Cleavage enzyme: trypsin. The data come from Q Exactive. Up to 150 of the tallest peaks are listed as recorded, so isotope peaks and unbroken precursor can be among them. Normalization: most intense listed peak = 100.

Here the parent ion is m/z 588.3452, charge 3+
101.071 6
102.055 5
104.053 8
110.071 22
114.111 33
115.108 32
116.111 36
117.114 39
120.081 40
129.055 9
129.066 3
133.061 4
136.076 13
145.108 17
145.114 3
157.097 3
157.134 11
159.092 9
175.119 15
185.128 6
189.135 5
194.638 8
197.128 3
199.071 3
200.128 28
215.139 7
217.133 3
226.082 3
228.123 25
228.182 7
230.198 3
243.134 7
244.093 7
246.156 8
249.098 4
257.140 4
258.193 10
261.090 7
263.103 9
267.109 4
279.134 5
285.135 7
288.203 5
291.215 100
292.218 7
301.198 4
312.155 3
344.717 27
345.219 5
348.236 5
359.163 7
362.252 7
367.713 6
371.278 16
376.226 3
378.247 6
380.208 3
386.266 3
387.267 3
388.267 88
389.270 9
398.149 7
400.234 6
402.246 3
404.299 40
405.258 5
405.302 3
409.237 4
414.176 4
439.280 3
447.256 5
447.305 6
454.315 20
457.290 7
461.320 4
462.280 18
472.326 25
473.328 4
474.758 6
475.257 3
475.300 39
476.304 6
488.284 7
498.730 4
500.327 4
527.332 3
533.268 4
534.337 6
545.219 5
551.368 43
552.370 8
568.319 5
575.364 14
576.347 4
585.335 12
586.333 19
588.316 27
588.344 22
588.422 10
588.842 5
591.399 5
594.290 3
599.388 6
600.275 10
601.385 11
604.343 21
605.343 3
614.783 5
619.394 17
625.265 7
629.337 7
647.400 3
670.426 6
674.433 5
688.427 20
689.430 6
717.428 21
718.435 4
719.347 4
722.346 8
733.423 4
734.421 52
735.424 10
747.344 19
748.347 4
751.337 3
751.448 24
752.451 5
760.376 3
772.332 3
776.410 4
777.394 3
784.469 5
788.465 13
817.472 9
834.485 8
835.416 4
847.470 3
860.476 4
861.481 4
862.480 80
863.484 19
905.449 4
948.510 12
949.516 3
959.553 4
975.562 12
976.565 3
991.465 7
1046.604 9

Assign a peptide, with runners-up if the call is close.
[iTRAQ4plex]-ILTFDQLALESPK[iTRAQ4plex] (firm, 99%)

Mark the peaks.
101.071  immonium Q
102.055  immonium E
114.111  reporter ion
115.108  reporter ion
116.111  reporter ion
117.114  reporter ion
120.081  immonium F
145.108  cleaved tag
157.134  int. LA-CO
185.128  int. LA
194.638  y2++
197.128  int. LT-H2O
215.139  int. LT
230.198  a1+
243.134  int. LE
244.093  int. DQ
258.193  b1+
263.103  int. FD
291.215  y1+
292.218  y1+ isotope
371.278  b2+
388.267  y2+
389.270  y2+ isotope
454.315  b3-H2O+
457.290  y3-H2O+
472.326  b3+
473.328  b3+ isotope
475.300  y3+
476.304  y3+ isotope
586.333  y4-H2O+
588.344  precursor+++
591.399  a4+
601.385  b4-H2O+
604.343  y4+
605.343  y4+ isotope
619.394  b4+
717.428  y5+
718.435  y5+ isotope
734.421  b5+
735.424  b5+ isotope
788.465  y6+
834.485  a6+
862.480  b6+
863.484  b6+ isotope
975.562  b7+
976.565  b7+ isotope
1046.604  b8+

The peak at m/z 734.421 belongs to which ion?
m/z 734.421 represents b5+, namely the first 5 residues (ILTFD), charge 1+.

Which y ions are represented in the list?
y1, y2, y3, y4, y5 and y6.